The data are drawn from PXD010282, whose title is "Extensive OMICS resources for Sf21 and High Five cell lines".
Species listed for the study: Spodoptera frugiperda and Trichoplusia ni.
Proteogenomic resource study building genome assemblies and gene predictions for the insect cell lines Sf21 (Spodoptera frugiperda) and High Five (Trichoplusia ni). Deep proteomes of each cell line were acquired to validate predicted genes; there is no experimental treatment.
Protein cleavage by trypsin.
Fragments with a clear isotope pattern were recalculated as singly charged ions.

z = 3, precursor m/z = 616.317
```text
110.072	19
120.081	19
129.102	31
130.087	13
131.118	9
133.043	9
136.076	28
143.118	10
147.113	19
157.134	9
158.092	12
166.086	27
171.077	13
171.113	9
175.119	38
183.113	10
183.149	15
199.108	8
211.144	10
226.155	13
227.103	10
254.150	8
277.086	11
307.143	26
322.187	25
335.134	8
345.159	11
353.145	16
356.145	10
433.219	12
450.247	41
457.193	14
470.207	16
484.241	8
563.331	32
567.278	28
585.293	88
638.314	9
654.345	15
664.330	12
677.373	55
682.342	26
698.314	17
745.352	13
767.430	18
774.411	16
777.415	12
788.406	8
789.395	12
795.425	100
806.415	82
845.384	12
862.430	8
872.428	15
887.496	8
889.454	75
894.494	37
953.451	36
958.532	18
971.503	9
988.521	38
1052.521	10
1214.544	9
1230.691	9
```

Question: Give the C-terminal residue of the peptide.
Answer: Residue: arginine (R).

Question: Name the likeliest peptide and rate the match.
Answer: KPEETPIVM[Oxidation]ENIQFR
Certainty: 99%

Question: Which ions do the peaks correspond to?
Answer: [(120.081, "immonium F"), (158.092, "y1-NH3"), (171.113, "int. TP-CO"), (175.119, "y1"), (183.149, "int. PI-CO"), (199.108, "int. TP"), (211.144, "int. PI"), (226.155, "b2"), (227.103, "int. PE"), (277.086, "int. M[Oxidation]E"), (322.187, "y2"), (356.145, "int. PEE"), (433.219, "y3-NH3"), (450.247, "y3"), (457.193, "int. PEET"), (484.241, "b4"), (563.331, "y4"), (567.278, "b5-H2O"), (585.293, "b5"), (654.345, "a6"), (664.330, "b6-H2O"), (677.373, "y5"), (682.342, "b6"), (767.430, "a7"), (777.415, "b7-H2O"), (788.406, "y6-H2O"), (789.395, "y6-NH3"), (795.425, "b7"), (806.415, "y6"), (889.454, "y7-CH4SO"), (894.494, "b8"), (953.451, "y7"), (988.521, "y8-CH4SO"), (1052.521, "y8")]

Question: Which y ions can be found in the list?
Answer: y1, y2, y3, y4, y5, y6, y7 and y8.

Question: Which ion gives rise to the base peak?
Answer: m/z 795.425 is identified as b7, representing the first 7 residues (KPEETPI), charge 1+.